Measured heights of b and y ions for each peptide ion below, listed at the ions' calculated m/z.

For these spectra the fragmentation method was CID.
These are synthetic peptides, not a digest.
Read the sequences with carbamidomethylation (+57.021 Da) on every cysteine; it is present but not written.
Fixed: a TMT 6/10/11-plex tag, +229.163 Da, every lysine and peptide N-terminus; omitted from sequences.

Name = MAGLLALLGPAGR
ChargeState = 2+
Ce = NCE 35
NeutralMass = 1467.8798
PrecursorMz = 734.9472
mass/charge	rel. int.	ion
232.140	0.02	y2
361.211	0.47	b1
377.732	0.01	y8++
400.230	0.17	y4
432.248	0.31	b2
457.252	0.51	y5
489.269	0.41	b3
490.816	0.02	y10++
554.846	0.02	y12++
570.336	0.34	y6
602.353	0.72	b4
683.420	0.38	y7
715.437	0.78	b5
754.457	0.59	y8
786.474	1.00	b6
867.541	0.55	y9
899.559	0.89	b7
980.625	0.20	y10
1012.643	0.60	b8
1037.647	0.74	y11
1069.664	0.39	b9
1108.684	1.00	y12
1237.754	0.03	b11
1294.775	0.07	b12
$$$$

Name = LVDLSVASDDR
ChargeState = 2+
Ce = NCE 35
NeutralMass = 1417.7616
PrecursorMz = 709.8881
mass/charge	rel. int.	ion
290.146	0.46	y2
343.254	0.18	b1
405.173	0.01	y3
442.323	0.15	b2
492.205	0.02	y4
557.350	1.00	b3
563.242	0.06	y5
662.310	0.04	y6
670.434	0.14	b4
749.342	0.11	y7
757.466	0.18	b5
856.534	0.17	b6
862.427	0.91	y8
927.571	0.20	b7
977.453	0.21	y9
1014.603	0.05	b8
1076.522	0.26	y10
1129.630	0.80	b9
1244.657	0.31	b10
$$$$

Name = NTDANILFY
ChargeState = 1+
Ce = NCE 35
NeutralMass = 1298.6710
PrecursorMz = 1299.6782
mass/charge	rel. int.	ion
445.261	0.03	b2
560.288	0.38	b3
631.325	0.11	b4
745.368	0.68	b5
858.452	0.89	b6
971.536	1.00	b7
1118.604	0.98	b8
$$$$

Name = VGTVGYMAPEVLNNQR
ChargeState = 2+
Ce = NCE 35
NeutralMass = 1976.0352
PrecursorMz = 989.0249
mass/charge	rel. int.	ion
417.220	1.00	y3
487.308	0.22	b3
531.263	0.22	y4
643.398	0.11	b5
743.416	0.11	y6
806.461	0.22	b6
937.501	0.33	b7
969.511	0.33	y8
1008.539	0.22	b8
1040.548	0.22	y9
1171.589	0.22	y10
1234.634	0.11	b10
1391.674	0.33	y12
1648.811	0.11	y15
$$$$

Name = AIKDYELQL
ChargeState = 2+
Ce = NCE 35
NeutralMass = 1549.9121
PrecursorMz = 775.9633
mass/charge	rel. int.	ion
260.160	0.01	y2
301.207	0.04	b1
373.245	0.01	y3
414.291	0.03	b2
443.792	0.44	b4++
525.323	0.06	b5++
569.321	0.01	y7++
589.845	0.53	b6++
625.863	0.05	y8++
646.387	0.32	b7++
665.350	0.03	y5
710.416	1.00	b8++
886.576	0.11	b4
1049.640	0.01	b5
1137.635	0.04	y7
1178.682	0.06	b6
1250.719	0.03	y8
1291.766	0.06	b7
$$$$

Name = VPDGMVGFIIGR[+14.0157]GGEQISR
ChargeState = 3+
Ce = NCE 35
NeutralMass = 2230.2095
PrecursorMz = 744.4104
mass/charge	rel. int.	ion
329.239	0.23	b1
503.294	0.09	y4
541.318	0.19	b3
598.340	0.02	b4
600.346	0.02	y11++
673.881	0.01	y12++
689.358	0.03	y6
702.391	0.05	y13++
729.380	0.08	b5
746.379	0.06	y7
751.926	0.02	y14++
800.448	0.02	b14++
817.446	0.03	y15++
828.449	0.05	b6
845.956	0.61	y16++
864.969	0.10	b15++
885.470	0.11	b7
903.470	0.02	y17++
928.998	0.13	b16++
951.996	1.00	y18++
973.517	0.01	y9
985.540	0.07	b17++
1029.056	0.09	b18++
1032.539	0.08	b8
1145.623	0.04	b9
1258.707	0.01	b10
1315.728	0.01	b11
$$$$

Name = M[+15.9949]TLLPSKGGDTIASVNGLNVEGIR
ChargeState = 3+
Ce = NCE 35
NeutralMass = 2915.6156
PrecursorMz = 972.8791
mass/charge	rel. int.	ion
345.224	0.14	y3
591.337	0.14	b3
704.421	0.29	b4
737.921	1.00	b10++
788.444	0.14	b11++
844.987	0.14	b12++
857.484	0.29	y8
880.505	0.29	b13++
1030.577	0.29	b16++
1107.108	0.86	y20++
1157.627	0.14	y11
1163.650	0.14	y21++
1220.192	0.29	y22++
1228.664	0.29	y12
1270.716	0.14	y23++
1286.706	0.29	b21++
1442.796	0.57	y14
$$$$

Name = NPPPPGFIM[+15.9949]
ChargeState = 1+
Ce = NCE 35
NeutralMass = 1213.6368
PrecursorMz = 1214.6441
mass/charge	rel. int.	ion
580.280	0.01	y5
677.333	0.16	y6
774.385	0.09	y7
789.446	0.02	b6
871.438	1.00	y8
936.514	0.06	b7
1049.598	0.21	b8
$$$$